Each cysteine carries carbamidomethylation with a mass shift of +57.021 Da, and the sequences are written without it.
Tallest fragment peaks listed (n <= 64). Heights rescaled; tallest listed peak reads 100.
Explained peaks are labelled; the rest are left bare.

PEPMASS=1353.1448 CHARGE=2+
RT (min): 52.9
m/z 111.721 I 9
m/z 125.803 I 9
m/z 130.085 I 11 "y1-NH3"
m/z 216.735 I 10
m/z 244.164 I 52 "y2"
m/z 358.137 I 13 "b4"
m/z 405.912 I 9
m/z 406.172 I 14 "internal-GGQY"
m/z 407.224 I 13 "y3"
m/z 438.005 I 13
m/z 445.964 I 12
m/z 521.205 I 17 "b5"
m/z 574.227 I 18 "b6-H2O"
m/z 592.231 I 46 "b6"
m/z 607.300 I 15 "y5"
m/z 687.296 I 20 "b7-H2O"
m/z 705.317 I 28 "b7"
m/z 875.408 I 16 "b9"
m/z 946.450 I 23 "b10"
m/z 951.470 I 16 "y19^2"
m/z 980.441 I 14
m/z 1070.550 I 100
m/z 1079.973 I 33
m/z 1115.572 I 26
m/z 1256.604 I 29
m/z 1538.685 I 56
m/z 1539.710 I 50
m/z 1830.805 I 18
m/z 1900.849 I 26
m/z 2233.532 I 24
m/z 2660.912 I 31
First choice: DGGQYALVAACAAGGQGHAMIVEAYPK
Confidence: highly likely, 90%
Modified residues: only the fixed ones | Calculated mass: 2704.2738 Da | Mass error: +0.5 ppm | Explained intensity: 39% | Bonds covered: 10 of 26 | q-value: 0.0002 | Source protein: Trifunctional enzyme subunit beta, mitochondrial (Hadhb, Q99JY0) | Position in protein: 449-475 | Taxon: Mus musculus | Observed mass: 2704.275 Da

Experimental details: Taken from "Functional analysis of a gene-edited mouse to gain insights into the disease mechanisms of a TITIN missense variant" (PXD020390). The sample comes from Mus musculus. Recorded for this sample: material: heart. Digested with trypsin. Source instrument: Q Exactive.